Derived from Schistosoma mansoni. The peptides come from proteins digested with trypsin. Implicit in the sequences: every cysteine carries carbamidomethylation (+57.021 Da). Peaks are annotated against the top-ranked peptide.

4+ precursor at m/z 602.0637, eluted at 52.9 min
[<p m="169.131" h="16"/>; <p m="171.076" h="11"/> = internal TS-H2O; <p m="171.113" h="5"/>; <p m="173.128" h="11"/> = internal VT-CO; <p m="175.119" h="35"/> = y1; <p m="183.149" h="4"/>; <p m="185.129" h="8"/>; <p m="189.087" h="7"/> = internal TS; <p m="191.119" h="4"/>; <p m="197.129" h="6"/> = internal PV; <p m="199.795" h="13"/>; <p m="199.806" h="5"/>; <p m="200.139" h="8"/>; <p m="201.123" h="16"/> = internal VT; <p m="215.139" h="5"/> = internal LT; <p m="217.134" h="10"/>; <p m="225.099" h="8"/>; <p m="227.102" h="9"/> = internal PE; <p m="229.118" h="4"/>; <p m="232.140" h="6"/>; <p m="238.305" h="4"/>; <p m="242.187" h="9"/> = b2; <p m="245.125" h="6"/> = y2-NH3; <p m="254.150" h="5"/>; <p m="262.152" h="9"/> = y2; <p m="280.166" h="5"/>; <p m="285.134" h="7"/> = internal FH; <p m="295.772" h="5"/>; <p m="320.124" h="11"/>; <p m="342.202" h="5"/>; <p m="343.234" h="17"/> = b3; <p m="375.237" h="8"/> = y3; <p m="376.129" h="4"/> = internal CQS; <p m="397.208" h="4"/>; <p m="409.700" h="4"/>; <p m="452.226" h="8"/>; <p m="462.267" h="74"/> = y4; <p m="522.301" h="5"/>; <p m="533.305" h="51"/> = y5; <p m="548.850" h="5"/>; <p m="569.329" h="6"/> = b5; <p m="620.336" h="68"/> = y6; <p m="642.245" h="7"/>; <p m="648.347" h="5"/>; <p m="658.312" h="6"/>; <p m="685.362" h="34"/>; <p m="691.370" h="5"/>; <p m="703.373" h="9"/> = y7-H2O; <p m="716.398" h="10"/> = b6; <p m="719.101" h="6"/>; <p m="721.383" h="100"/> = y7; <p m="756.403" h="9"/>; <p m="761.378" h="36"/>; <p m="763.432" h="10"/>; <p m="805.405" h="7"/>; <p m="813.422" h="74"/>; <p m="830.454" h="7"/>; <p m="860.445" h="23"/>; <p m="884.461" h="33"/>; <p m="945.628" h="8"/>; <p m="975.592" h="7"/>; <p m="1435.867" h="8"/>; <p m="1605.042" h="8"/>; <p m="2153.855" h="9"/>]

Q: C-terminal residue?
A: The residue is arginine (R).

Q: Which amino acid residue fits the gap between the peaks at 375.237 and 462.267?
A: They sit 87.030 apart, and that matches serine (S) (residue mass 87.032).

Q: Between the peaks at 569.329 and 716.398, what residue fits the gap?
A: The spacing of 147.069 matches phenylalanine (F), whose residue mass is 147.068.

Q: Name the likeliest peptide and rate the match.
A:
* KLTPEFIFHCQSPVTSASLSR | very high

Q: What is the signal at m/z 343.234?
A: m/z 343.234: b3, the first 3 residues (KLT), charge 1+.

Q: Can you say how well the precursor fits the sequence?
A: We calculate m/z 602.0625, so the error is +2.0 ppm.

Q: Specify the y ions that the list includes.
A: y1, y2, y3, y4, y5, y6 and y7.

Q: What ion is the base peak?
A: Identity of m/z 721.383: y7 - the last 7 residues (TSASLSR), charge 1+.